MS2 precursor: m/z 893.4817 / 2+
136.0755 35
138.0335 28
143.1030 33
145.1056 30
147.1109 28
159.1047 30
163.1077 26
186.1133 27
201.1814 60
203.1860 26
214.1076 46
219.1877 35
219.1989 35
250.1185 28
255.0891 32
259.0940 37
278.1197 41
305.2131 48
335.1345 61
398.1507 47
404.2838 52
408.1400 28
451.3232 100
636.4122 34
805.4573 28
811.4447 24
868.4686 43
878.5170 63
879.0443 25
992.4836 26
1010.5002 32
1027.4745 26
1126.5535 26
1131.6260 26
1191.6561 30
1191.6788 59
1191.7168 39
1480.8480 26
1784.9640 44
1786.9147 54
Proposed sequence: NYGFLPLIGDGSTK(+304.21)
Chance of being right: 80%
Labelled peaks: 136.0755 imm. Y, 250.1185 a2, 305.2131 tag ion, 335.1345 b3, 451.3232 y1, 811.4447 y5, 868.4686 y6, 1191.6788 y9

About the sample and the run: Taxon: Arachis hypogaea. Sample conditions: run type: fraction series; material: shell; extract: high-pH reversed-phase peptide fraction; itraq channels: mixed treatment conditions. Proteolysis: trypsin. Data acquired on TripleTOF 5600.